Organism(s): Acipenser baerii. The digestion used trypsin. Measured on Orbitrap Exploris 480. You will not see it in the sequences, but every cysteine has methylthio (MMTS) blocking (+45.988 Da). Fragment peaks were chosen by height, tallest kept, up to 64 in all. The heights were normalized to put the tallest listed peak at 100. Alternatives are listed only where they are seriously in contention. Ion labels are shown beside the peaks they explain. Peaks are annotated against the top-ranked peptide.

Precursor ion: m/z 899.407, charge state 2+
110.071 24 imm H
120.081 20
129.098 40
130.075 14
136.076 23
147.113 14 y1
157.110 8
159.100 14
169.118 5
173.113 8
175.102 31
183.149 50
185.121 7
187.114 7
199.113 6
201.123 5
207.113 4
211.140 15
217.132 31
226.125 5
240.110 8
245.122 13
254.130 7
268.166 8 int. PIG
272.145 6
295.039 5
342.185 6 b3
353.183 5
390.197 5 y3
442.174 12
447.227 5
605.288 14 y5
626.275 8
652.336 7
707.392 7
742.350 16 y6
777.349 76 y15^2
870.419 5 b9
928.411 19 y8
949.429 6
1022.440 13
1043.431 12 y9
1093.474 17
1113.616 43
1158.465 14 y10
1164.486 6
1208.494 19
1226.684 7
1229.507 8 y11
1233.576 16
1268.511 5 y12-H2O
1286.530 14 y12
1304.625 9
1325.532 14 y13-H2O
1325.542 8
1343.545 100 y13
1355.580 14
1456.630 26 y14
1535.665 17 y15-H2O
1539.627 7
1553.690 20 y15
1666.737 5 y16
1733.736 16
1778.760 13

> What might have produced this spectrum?
MLPIGGADDGEHSQNEK, 0.99

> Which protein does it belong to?
Cytosolic non-specific dipeptidase (EOD39_16164, A0A444V6J6, Acipenser ruthenus), residues 667 to 683; number of other genes with the same peptide: 2.

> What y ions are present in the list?
y1, y3, y5, y6, y8, y9, y10, y11, y12, y13, y14, y15 and y16.

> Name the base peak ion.
At m/z 1343.545: y13, corresponding to the last 13 residues (GGADDGEHSQNEK), charge 1+.

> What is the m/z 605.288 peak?
m/z 605.288: y5, the last 5 residues (SQNEK), charge 1+.